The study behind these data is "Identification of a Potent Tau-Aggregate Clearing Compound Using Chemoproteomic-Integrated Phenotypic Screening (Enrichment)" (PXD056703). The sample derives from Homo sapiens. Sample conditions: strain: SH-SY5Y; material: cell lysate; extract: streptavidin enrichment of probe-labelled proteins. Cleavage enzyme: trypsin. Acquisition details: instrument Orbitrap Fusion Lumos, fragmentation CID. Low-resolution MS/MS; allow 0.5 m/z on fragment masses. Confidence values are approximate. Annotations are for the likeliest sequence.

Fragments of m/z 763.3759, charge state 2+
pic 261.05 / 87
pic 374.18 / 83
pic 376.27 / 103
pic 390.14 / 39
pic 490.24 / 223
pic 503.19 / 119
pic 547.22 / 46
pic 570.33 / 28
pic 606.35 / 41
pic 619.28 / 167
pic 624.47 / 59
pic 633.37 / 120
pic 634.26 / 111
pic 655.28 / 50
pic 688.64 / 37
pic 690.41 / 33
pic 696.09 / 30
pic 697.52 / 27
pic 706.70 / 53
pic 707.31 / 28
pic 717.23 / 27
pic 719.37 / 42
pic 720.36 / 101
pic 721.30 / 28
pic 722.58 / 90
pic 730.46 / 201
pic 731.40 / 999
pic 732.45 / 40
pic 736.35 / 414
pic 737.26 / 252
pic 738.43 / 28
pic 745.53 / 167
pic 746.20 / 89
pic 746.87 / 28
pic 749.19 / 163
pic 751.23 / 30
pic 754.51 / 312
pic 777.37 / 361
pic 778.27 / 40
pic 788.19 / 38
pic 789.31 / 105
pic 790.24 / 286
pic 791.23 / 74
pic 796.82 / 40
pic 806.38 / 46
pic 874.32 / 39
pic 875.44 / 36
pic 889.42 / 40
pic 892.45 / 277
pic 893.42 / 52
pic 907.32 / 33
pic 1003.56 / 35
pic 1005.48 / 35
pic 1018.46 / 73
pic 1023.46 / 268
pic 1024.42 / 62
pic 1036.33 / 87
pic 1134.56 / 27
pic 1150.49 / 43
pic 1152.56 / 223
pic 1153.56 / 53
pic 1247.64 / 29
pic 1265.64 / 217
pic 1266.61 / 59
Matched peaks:
| m/z | ion |
|---|---|
| 376.27 | y1 |
| 490.24 | y2 |
| 619.28 | y3 |
| 720.36 | y4 |
| 777.37 | y5 |
| 892.45 | y6 |
| 1023.46 | y7 |
| 1152.56 | y8 |
| 1265.64 | y9 |
| 633.37 | y9++ |
| 261.05 | b2 |
| 374.18 | b3 |
| 503.19 | b4 |
| 634.26 | b5 |
| 749.19 | b6 |
| 806.38 | b7 |
| 907.32 | b8 |
| 1036.33 | b9 |
| 1150.49 | b10 |
| 874.32 | y6-H2O |
| 1005.48 | y7-H2O |
| 1134.56 | y8-H2O |
| 1247.64 | y9-H2O |
| 731.40 | b6-H2O |
| 788.19 | b7-H2O |
| 889.42 | b8-H2O |
| 1018.46 | b9-H2O |
| 606.35 | a5 |
| 754.51 | precursor-H2O++ |
| 732.45 | b6-H2O M+1 |
| 893.42 | y6 M+1 |
| 1024.42 | y7 M+1 |
| 1153.56 | y8 M+1 |
| 1266.61 | y9 M+1 |
Leading candidate: LM(+15.99)IEMDGTENK(+229.16) (prob. 99%)
Modified residues: oxidation on M2 and a TMT 6/10/11-plex tag on K11 | Mass error: +0.4 ppm | Intensity explained: 66% | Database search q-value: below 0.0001 | Protein: Alpha-enolase (ENO1, P06733) | Taxon: Homo sapiens | Neutral mass: 1524.737 Da | Stretches of unproven order: L1-M2